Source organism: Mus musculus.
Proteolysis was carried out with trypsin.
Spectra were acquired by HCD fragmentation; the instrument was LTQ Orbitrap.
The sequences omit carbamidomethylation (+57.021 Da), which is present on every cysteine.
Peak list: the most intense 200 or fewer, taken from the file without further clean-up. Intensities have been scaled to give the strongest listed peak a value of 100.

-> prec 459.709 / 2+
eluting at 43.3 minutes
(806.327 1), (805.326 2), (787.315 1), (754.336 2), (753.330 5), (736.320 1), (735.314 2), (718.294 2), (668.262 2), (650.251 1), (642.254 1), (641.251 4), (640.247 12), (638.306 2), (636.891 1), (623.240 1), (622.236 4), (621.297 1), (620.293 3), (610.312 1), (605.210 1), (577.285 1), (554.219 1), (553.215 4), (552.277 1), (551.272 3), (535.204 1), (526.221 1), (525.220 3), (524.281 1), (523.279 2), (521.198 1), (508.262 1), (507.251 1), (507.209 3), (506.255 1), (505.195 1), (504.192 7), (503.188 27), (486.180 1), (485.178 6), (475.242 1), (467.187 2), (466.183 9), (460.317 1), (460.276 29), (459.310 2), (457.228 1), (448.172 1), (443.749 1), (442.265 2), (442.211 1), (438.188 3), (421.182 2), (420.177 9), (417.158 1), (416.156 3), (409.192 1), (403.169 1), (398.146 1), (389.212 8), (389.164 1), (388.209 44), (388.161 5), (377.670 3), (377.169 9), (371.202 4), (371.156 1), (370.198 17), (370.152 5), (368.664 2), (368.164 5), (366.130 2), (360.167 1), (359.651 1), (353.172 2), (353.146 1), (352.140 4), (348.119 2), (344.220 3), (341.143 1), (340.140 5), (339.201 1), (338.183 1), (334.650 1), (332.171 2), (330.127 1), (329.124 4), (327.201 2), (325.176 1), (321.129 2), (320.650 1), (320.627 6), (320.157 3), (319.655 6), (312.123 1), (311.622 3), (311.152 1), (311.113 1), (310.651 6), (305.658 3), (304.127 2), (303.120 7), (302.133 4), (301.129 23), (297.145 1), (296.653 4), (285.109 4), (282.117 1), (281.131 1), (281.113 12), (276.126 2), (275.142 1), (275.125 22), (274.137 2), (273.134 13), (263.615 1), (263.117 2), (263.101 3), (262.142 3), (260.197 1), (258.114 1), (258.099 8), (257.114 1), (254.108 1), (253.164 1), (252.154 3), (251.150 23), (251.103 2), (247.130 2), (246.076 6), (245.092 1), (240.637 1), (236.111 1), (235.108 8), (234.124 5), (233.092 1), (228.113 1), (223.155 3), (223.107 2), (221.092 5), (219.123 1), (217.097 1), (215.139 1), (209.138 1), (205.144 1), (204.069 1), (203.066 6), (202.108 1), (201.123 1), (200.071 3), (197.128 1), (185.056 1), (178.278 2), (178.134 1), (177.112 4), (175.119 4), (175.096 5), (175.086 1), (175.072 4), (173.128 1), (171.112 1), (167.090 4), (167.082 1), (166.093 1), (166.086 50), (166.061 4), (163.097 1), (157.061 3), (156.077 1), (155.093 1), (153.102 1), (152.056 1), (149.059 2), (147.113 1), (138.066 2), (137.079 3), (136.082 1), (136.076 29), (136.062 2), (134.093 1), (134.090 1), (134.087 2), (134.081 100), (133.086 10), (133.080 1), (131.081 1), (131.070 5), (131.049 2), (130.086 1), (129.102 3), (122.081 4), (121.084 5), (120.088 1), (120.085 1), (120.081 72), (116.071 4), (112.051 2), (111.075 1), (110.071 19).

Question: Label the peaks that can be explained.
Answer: 166.086 (y1 +F); 281.113 (y2 +D); 668.262 (y5 +HYS); 805.326 (y6 +H); 403.169 (y6²⁺); 251.150 (b2 +LH); 388.209 (b3 +H); 551.272 (b4 +Y); 638.306 (b5 +S); 319.655 (b5²⁺); 753.330 (b6 +D); 377.169 (b6²⁺); 263.101 (y2-H2O); 650.251 (y5-H2O); 787.315 (y6-H2O); 370.198 (b3-H2O); 620.293 (b5-H2O); 310.651 (b5-H2O²⁺); 735.314 (b6-H2O); 368.164 (b6-H2O²⁺); 223.155 (a2); 523.279 (a4); 610.312 (a5); 175.072 (int SD-CO); 185.056 (int SD-H2O); 203.066 (int SD); 223.107 (int YS-CO); 233.092 (int YS-H2O); 247.130 (int HH-CO); 251.103 (int YS); 273.134 (int HY-CO); 275.125 (int HH); 301.129 (int HY); 348.119 (int YSD-H2O); 366.130 (int YSD); 370.152 (int HYS-H2O); 388.161 (int HYS); 438.188 (int HHY); 503.188 (int HYSD); 525.220 (int HHYS); 110.071 (immonium H); 120.081 (immonium F); 136.076 (immonium Y); 111.075 (immonium H+i); 121.084 (immonium F+i); 137.079 (immonium Y+i); 167.090 (y1+i); 204.069 (int SD+i); 252.154 (b2+i); 274.137 (int HY-CO+i); 275.142 (int HY-CO+2i); 276.126 (int HH+i); 282.117 (y2+i); 302.133 (int HY+i); 311.152 (b5-H2O²⁺+i); 320.157 (b5²⁺+i); 368.664 (b6-H2O²⁺+i); 371.156 (int HYS-H2O+i); 371.202 (b3-H2O+i); 377.670 (b6²⁺+i); 389.164 (int HYS+i); 389.212 (b3+i); 504.192 (int HYSD+i); 505.195 (int HYSD+2i); 524.281 (a4+i); 526.221 (int HHYS+i); 552.277 (b4+i); 621.297 (b5-H2O+i); 736.320 (b6-H2O+i); 754.336 (b6+i); 806.327 (y6+i)

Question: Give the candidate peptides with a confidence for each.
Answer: LHHYSDF [98%]